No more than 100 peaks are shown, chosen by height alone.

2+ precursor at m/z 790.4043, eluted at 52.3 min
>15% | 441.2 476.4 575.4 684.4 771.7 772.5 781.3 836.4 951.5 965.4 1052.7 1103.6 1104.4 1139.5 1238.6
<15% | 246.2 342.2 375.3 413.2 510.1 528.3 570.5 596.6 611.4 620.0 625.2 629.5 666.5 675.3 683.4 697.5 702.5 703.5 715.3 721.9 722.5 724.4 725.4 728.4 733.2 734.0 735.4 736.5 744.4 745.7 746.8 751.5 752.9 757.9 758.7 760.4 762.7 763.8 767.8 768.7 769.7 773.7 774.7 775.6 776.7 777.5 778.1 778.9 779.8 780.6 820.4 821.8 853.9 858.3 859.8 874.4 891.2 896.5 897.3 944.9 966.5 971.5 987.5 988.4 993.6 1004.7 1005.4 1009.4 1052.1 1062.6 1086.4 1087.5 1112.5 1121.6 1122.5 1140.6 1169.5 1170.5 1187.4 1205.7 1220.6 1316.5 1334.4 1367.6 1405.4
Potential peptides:
#1 LVEVSTDNFVTEAR (high, 99%)
Modified residues: none
Monoisotopic mass: 1578.7890 Da
Precursor error: +3.2 ppm
Share of listed intensity explained: 53%
Bonds covered: 11 of 13
Measured neutral mass: 1578.794 Da
Order taken from the database: L1-V2, A13-R14
Explained peaks: {"246.2": "y2", "375.3": "y3", "476.4": "y4", "575.4": "y5", "722.5": "y6", "836.4": "y7", "951.5": "y8", "1052.7": "y9", "1139.5": "y10", "1238.6": "y11", "1367.6": "y12", "684.4": "y12^2+", "342.2": "b3", "441.2": "b4", "528.3": "b5", "629.5": "b6", "744.4": "b7", "1005.4": "b9", "1104.4": "b10", "1205.7": "b11", "1334.4": "b12", "1121.6": "y10-H2O", "1220.6": "y11-H2O", "675.3": "y12-H2O^2+", "611.4": "b6-H2O", "987.5": "b9-H2O", "988.4": "b9-NH3", "1087.5": "b10-NH3", "413.2": "a4", "781.3": "precursor-H2O^2+", "1140.6": "y10 M+1"}

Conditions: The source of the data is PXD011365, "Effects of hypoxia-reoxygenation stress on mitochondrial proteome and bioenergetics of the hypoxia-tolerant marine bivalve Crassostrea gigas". The biological material was derived from Magallana gigas. Sample conditions: material: gill mitochondria. The protease here was trypsin. Tandem mass spectra were obtained by CID. Fragment m/z values are accurate only to about 0.5.